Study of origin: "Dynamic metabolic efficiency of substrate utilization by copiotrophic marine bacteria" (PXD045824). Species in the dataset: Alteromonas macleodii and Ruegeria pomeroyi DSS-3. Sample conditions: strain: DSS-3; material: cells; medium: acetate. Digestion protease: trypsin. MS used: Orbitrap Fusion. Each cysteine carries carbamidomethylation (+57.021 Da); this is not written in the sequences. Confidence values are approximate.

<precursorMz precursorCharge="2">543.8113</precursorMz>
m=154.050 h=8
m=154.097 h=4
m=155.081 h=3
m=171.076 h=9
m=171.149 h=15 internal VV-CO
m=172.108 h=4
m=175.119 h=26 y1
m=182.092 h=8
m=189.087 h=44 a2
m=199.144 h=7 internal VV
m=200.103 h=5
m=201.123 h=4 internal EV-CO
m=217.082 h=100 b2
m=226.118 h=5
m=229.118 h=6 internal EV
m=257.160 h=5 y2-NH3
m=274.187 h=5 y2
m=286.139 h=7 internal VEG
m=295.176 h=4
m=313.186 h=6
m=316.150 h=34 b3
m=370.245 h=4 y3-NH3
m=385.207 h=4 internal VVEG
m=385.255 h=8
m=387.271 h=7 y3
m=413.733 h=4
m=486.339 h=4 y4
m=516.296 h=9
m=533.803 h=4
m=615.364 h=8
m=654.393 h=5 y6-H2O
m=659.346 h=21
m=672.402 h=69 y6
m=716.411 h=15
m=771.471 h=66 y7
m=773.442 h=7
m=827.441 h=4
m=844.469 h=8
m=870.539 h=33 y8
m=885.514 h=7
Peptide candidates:
  SEVVEGVIVR, probability 0.99
Modified residues: none
Formula: C47H83N13O16
Calculated mass: 1085.6081 Da
Backbone bonds with an ion: 7 of 9
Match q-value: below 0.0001
From protein: 2,3,4,5-tetrahydropyridine-2,6-dicarboxylate N-succinyltransferase (dapD, Q5LN75)
Residues the ladder does not order: S1-E2, E5-G6